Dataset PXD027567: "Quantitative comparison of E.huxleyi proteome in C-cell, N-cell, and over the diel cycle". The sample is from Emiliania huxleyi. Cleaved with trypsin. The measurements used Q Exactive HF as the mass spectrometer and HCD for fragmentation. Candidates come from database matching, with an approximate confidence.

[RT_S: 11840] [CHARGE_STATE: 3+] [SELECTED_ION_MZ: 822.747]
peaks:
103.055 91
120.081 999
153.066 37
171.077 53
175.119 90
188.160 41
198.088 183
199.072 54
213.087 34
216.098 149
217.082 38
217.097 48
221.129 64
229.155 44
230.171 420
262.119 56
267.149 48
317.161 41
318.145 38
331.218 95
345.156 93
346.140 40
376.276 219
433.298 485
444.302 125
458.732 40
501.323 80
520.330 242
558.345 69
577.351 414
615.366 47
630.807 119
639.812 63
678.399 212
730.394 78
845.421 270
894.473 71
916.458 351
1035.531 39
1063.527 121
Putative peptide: (tmt)-TIGGGDDAFNTFFSETGSGK(tmt)
Conf.: 0.99
Theoretical neutral mass: 2465.2116 Da; Intensity explained: 83%; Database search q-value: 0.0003
Ions assigned: 120.081 = immonium F | 433.298 = y2+ | 230.171 = whole tag | 577.351 = y4+ | 916.458 = b8+ | 845.421 = b7+ | 520.330 = y3+ | 376.276 = y1+ | 678.399 = y5+ | 198.088 = NT-H2O internal | 216.098 = NT internal | 444.302 = b2+ | 1063.527 = b9+ | 331.218 = b1+ | 501.323 = b3+ | 730.394 = b6+ | 894.473 = y7+ | 558.345 = b4+ | 262.119 = FN internal | 199.072 = SE-H2O internal | 615.366 = b5+ | 1035.531 = a9+ | 217.082 = SE internal